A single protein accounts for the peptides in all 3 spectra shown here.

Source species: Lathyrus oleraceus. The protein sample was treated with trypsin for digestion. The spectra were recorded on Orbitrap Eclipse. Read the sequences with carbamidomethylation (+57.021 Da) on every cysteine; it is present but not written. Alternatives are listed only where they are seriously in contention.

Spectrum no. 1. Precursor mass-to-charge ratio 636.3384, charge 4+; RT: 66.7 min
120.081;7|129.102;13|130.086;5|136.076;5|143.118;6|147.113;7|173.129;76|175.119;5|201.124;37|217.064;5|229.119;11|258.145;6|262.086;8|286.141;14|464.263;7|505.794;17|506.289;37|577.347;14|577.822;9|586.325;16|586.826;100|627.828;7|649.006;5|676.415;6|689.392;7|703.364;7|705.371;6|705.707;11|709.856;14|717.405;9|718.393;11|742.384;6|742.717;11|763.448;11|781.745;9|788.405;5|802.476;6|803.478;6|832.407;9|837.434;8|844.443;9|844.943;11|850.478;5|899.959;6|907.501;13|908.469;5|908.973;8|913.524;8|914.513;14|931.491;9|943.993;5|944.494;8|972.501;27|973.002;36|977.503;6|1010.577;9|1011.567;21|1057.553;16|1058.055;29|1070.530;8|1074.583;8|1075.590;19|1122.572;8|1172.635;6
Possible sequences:
1) TVVEGLGAQLEEKEKVEGEELQK [0.99]
Peaks accounted for: 147.113 y1; 703.364 y6; 832.407 y7; 844.443 y14++; 908.469 y15++; 943.993 y16++; 972.501 y17++; 1057.553 y19++; 705.371 y19+++; 201.124 b2; 742.384 b14++; 129.102 y1-H2O; 130.086 y1-NH3; 258.145 y2-NH3; 899.959 y15-NH3++; 173.129 a2; 286.141 internal VEG; 705.707 y19+++ iso1; 844.943 y14++ iso1; 908.973 y15++ iso1; 944.494 y16++ iso1; 973.002 y17++ iso1; 1058.055 y19++ iso1

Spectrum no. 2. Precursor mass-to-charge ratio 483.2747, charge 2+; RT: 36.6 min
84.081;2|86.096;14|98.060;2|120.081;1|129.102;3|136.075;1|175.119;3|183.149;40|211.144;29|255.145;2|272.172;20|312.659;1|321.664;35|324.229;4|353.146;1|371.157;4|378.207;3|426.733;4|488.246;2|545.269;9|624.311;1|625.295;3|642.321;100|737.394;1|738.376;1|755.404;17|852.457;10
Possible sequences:
1) IPLPGSEPR [0.99]
Peaks accounted for: 175.119 y1; 272.172 y2; 488.246 y4; 545.269 y5; 642.321 y6; 321.664 y6++; 755.404 y7; 378.207 y7++; 852.457 y8; 426.733 y8++; 211.144 b2; 324.229 b3; 255.145 y2-NH3; 624.311 y6-H2O; 625.295 y6-NH3; 312.659 y6-H2O++; 737.394 y7-H2O; 738.376 y7-NH3; 183.149 a2; 371.157 internal PGSE; 86.096 imm(L/I)

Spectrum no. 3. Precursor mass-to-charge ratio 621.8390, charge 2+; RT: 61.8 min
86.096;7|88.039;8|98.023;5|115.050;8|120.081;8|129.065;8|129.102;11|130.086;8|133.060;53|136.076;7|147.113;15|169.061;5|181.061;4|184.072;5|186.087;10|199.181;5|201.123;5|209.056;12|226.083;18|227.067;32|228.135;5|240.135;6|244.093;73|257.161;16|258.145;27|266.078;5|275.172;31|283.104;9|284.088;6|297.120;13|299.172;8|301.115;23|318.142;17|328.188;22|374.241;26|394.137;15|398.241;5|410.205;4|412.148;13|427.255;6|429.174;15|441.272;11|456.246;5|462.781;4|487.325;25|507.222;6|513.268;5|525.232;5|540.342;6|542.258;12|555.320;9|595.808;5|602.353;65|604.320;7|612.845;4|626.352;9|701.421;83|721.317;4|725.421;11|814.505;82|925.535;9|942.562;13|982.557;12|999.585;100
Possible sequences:
1) DQGQLVDLVQK [0.99]
Peaks accounted for: 147.113 y1; 275.172 y2; 374.241 y3; 487.325 y4; 602.353 y5; 701.421 y6; 814.505 y7; 942.562 y8; 999.585 y9; 244.093 b2; 301.115 b3; 429.174 b4; 542.258 b5; 129.102 y1-H2O; 130.086 y1-NH3; 257.161 y2-H2O; 258.145 y2-NH3; 925.535 y8-NH3; 462.781 y8-H2O++; 982.557 y9-NH3; 555.320 y10-H2O++; 226.083 b2-H2O; 227.067 b2-NH3; 283.104 b3-H2O; 284.088 b3-NH3; 412.148 b4-NH3; 525.232 b5-NH3; 88.039 a1; 186.087 internal QG; 228.135 internal VQ; 299.172 internal GQL; 328.188 internal LVD; 398.241 internal GQLV; 427.255 internal VDLV; 441.272 internal LVDL; 456.246 internal QLVD; 86.096 imm(L/I)

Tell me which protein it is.
ATP-dependent zinc metalloprotease FTSH 7 (KIW84_011674, A0A9D5BFK3, Pisum sativum).

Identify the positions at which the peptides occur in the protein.
IPLPGSEPR (166-174), DQGQLVDLVQK (718-728), TVVEGLGAQLEEKEKVEGEELQK (750-772).

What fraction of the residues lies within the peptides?
Sequence coverage is 5% (43 of 801 residues).